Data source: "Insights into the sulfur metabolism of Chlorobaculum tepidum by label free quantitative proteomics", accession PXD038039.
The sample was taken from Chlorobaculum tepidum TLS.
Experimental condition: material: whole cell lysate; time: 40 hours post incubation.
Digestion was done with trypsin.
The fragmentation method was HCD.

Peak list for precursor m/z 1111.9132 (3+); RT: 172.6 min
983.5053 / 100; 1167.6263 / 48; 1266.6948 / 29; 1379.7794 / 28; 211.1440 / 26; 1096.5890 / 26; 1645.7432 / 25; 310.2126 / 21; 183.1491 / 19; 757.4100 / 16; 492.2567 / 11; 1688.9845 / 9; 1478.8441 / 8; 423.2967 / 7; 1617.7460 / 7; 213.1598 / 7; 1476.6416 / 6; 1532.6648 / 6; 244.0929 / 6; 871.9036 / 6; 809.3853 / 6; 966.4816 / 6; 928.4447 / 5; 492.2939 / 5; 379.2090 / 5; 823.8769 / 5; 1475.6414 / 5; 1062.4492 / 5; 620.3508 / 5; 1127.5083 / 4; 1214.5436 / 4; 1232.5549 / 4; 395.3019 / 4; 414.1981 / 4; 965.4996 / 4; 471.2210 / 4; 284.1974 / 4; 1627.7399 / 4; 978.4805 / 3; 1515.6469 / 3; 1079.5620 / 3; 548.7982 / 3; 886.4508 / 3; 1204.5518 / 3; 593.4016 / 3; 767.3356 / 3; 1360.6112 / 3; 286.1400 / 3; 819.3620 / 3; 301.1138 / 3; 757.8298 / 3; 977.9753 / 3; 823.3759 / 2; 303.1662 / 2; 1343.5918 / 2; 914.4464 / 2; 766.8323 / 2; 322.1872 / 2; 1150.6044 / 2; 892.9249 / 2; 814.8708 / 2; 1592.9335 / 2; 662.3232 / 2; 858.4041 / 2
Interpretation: AVDQGINEYHSSSSGLPLVLVALPEHQGLFR
Certainty: almost certain
Monoisotopic mass: 3332.7153 Da
Intensity explained: 93%
Backbone bonds with an ion: 20 of 30
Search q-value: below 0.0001
Organism: Chlorobaculum tepidum
Residues whose order the peaks leave open: A1-D3, I6-H10, G28-L29, F30-R31
Interpreted peaks: 322.1872 -> y2 | 492.2939 -> y4 | 620.3508 -> y5 | 757.4100 -> y6 | 379.2090 -> y6^2 | 886.4508 -> y7 | 983.5053 -> y8 | 492.2567 -> y8^2 | 1096.5890 -> y9 | 548.7982 -> y9^2 | 1167.6263 -> y10 | 1266.6948 -> y11 | 1379.7794 -> y12 | 1478.8441 -> y13 | 1688.9845 -> y15 | 286.1400 -> b3 | 414.1981 -> b4 | 471.2210 -> b5 | 1127.5083 -> b10 | 1214.5436 -> b11 | 1475.6414 -> b14 | 1532.6648 -> b15 | 766.8323 -> b15^2 | 1645.7432 -> b16 | 823.3759 -> b16^2 | 871.9036 -> b17^2 | 928.4447 -> b18^2 | 977.9753 -> b19^2 | 965.4996 -> y8-H2O | 966.4816 -> y8-NH3 | 1079.5620 -> y9-NH3 | 1150.6044 -> y10-NH3 | 809.3853 -> b8-H2O | 1515.6469 -> b15-NH3 | 757.8298 -> b15-H2O^2 | 1627.7399 -> b16-H2O | 1617.7460 -> a16 | 183.1491 -> int LP-CO | 211.1440 -> int LP | 213.1598 -> int LV | 244.0929 -> int DQ | 284.1974 -> int LVA | 301.1138 -> int DQG | 310.2126 -> int PLV | 423.2967 -> int LPLV | 593.4016 -> int PLVLVA | 662.3232 -> int PEHQGL | 767.3356 -> b15^2+i | 823.8769 -> b16^2+i | 978.4805 -> b19^2+i | 1476.6416 -> b14+i